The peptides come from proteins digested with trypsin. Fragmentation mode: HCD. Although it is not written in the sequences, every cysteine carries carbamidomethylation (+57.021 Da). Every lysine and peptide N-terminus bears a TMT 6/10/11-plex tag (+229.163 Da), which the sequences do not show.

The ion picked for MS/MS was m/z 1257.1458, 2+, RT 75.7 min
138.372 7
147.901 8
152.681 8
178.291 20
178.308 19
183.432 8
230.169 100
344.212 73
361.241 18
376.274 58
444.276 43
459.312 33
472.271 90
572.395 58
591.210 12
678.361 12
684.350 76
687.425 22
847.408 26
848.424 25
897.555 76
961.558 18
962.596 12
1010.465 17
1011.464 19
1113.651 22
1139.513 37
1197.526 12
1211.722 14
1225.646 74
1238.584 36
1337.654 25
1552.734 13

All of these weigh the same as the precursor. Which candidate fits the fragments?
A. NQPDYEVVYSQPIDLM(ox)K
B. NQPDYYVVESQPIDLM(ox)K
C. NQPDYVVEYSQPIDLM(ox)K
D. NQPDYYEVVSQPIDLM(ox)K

NQPDYYEVVSQPIDLM(ox)K, labeled D. Count the b and y ions that match: 8 for A, 9 for B, 8 for C and 11 for D.

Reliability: highly likely, 90%
Peak labels:
- y1, 376.274
- y6, 961.558
- b1, 344.212
- b2, 472.271
- b4, 684.350
- b5, 847.408
- b6, 1010.465
- b7, 1139.513
- b8, 1238.584
- b9, 1337.654
- b11, 1552.734
- y2-64, 459.312
- y3-64, 572.395
- y4-64, 687.425
- y6-64, 897.555
- y9-64, 1211.722
- a2, 444.276
- whole tag, 230.169
- b6 13C, 1011.464